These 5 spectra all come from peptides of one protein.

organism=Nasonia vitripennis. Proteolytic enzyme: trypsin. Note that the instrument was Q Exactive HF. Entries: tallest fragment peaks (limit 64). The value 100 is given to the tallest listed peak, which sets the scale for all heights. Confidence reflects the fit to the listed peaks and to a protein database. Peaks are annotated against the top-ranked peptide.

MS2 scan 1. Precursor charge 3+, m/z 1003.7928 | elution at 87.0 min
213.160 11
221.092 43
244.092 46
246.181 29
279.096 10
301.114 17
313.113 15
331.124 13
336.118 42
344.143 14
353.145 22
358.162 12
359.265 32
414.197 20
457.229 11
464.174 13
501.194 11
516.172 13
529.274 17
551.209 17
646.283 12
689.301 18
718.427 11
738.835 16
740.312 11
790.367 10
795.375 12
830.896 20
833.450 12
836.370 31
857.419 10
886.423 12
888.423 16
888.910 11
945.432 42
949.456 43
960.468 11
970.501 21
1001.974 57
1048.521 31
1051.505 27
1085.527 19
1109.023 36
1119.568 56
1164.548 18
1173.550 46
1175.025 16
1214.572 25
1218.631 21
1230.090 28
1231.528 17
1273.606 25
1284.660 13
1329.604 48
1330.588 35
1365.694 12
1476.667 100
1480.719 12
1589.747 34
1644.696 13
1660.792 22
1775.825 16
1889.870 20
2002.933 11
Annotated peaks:
246.181: y2 +VK
359.265: y3 +L
718.427: y6 +EMV
833.450: y7 +D
970.501: y8 +H
1085.527: y9 +D
1214.572: y10 +E
1329.604: y11 +D
1476.667: y12 +F
738.835: y12^2
1589.747: y13 +I
795.375: y13^2
1660.792: y14 +A
830.896: y14^2
1775.825: y15 +D
888.423: y15^2
1889.870: y16 +N
945.432: y16^2
2002.933: y17 +L
1001.974: y17^2
1051.505: y18^2 +V
1109.023: y19^2 +D
1173.550: y20^2 +E
1230.090: y21^2 +L
1273.606: y22^2 +S
221.092: b2 +GY
336.118: b3 +D
464.174: b4 +Q
551.209: b5 +S
1164.548: y20-H2O^2
646.283: b6-H2O
244.092: int. DQ
279.096: int. YD
301.114: int. NDA
313.113: int. DQS-H2O
331.124: int. DQS
344.143: int. EDV
358.162: int. LED
414.197: int. LNDA
Proposed sequence: GYDQSLEDVLNDAIFDEDHDEMVLVK
Confidence: secure
Further peaks fit a co-eluting peptide: IVEDADFVAVLFC[Carbamidomethyl]PGAER, 2+, precursor 1004.50. Ions: b2 213.160, b4 457.229, y5 529.274, y6 689.301, y7 836.370, y8 949.456, b9 960.468, y9 1048.521, y11 1218.631, y12 1365.694, y13 1480.719

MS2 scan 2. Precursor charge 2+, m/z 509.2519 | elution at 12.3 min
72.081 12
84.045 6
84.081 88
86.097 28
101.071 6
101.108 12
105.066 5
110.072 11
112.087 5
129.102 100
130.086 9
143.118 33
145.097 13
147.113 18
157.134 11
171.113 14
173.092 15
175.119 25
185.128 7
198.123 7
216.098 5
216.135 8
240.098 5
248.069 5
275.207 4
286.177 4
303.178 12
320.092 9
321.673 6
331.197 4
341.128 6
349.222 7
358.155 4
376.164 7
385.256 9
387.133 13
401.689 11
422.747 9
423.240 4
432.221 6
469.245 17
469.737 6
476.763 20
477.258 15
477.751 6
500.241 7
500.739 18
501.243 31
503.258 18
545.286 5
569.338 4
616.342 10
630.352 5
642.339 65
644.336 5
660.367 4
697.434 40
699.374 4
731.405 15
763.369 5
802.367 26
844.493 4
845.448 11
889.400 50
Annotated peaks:
175.119: y1 +R
385.256: y3 +PL
545.286: y4 +C[Carbamidomethyl]
642.339: y5 +P
321.673: y5^2
802.367: y6 +C[Carbamidomethyl]
401.689: y6^2
889.400: y7 +S
216.135: b2 +KS
376.164: b3 +C[Carbamidomethyl]
198.123: b2-H2O
358.155: b3-H2O
101.108: a1
500.241: precursor-H2O^2
500.739: precursor-NH3^2
84.081: immonium K-NH3
86.097: immonium L/I
112.087: immonium R-NH3
Proposed sequence: KSC[Carbamidomethyl]PC[Carbamidomethyl]PLR
Confidence: secure

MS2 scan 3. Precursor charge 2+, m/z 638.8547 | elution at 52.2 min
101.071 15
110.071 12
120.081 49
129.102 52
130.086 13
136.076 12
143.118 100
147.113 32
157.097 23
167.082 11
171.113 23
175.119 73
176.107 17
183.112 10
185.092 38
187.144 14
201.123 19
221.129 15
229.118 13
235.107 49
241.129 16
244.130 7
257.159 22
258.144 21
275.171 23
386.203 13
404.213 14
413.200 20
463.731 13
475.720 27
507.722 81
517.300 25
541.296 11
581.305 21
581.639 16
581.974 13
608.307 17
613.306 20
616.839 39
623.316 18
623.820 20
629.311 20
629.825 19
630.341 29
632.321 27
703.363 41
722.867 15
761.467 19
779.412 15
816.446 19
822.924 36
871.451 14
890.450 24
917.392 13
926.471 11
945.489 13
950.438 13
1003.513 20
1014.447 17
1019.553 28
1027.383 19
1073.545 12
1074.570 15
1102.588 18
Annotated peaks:
175.119: y1 +R
761.467: y6
1019.553: y8 +EE
1003.513: b8
1102.588: b9 +V
257.159: y2-NH3
241.129: b2-NH3
630.341: precursor-NH3^2
120.081: immonium F
Proposed sequence: TREEFLNLVR
Confidence: secure
Further peaks fit a co-eluting peptide: GIPSIDKQQELADIEQK, 3+, precursor 638.01. Ions: y1 147.113, b2 171.113, y2 275.171, y3 404.213, y4 517.300, y5 632.321, y6 703.363, y7 816.446, y8 945.489, y9 1073.545

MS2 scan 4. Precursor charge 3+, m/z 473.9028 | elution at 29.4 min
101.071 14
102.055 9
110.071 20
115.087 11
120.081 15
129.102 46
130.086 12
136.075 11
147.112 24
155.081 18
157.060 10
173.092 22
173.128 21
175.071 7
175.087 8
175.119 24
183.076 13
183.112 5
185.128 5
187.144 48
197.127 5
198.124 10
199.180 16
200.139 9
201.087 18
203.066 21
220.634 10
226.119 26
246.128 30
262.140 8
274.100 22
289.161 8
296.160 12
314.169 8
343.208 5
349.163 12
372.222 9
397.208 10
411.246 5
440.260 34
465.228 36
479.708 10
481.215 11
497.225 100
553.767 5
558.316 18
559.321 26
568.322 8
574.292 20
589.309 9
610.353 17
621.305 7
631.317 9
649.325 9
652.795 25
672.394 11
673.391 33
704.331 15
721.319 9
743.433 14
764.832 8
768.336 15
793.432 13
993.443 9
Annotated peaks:
147.112: y1 +K
397.208: y3 +SY
768.336: y6 +M[Oxidation]SH
993.443: y8 +PQ
497.225: y8^2
553.767: y9^2 +L
201.087: b2 +EA
314.169: b3 +L
129.102: y1-H2O
130.086: y1-NH3
704.331: y6-CH4SO
465.228: y8-CH4SO^2
183.076: b2-H2O
296.160: b3-H2O
102.055: a1
173.092: a2
101.071: immonium Q
110.071: immonium H
136.075: immonium Y
Proposed sequence: EALLPQM[Oxidation]SHSYK
Confidence: secure
Further peaks fit a co-eluting peptide: EASLKVPQQPPAR, 3+, precursor 474.27. Ions: y1 175.119, y3 343.208, y4 440.260, y5 568.322, y7 793.432

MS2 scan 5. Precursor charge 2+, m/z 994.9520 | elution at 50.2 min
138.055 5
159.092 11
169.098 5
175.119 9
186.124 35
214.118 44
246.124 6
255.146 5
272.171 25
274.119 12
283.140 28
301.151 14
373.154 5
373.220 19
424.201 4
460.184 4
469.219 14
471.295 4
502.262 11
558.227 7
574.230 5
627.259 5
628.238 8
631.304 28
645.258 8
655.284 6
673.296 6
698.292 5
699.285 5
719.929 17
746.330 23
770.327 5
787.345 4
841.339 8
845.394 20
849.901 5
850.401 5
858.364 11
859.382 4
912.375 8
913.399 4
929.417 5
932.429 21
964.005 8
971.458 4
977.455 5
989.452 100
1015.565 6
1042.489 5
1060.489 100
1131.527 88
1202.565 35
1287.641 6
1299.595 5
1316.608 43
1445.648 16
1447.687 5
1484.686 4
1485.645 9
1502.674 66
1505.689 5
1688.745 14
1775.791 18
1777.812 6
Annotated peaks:
175.119: y1 +R
272.171: y2 +P
373.220: y3 +T
502.262: y4 +E
631.304: y5 +E
746.330: y6 +D
845.394: y7 +V
932.429: y8 +S
989.452: y9 +G
1060.489: y10 +A
1131.527: y11 +A
1202.565: y12 +A
1316.608: y13 +N
1445.648: y14 +E
1502.674: y15 +G
1688.745: y16 +W
1775.791: y17 +S
214.118: b2 +NV
301.151: b3 +S
673.296: b6 +WGE
929.417: b9 +NAA
255.146: y2-NH3
1485.645: y15-NH3
283.140: b3-H2O
469.219: b4-H2O
655.284: b6-H2O
841.339: b8-NH3
186.124: a2
246.124: int. SW-CO
274.119: int. SW
460.184: int. SWGE
159.092: immonium W
Proposed sequence: NVSWGENAAAGSVDEETPR
Confidence: secure

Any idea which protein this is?
GTP cyclohydrolase 1 (100121765, A0A7M7TD10).

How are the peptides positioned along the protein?
KSCPCPLR (19-26), NVSWGENAAAGSVDEETPR (27-45), EALLPQMSHSYK (74-85), GYDQSLEDVLNDAIFDEDHDEMVLVK (117-142), TREEFLNLVR (249-258).

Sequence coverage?
Of 260 residues, they cover 75 (29%).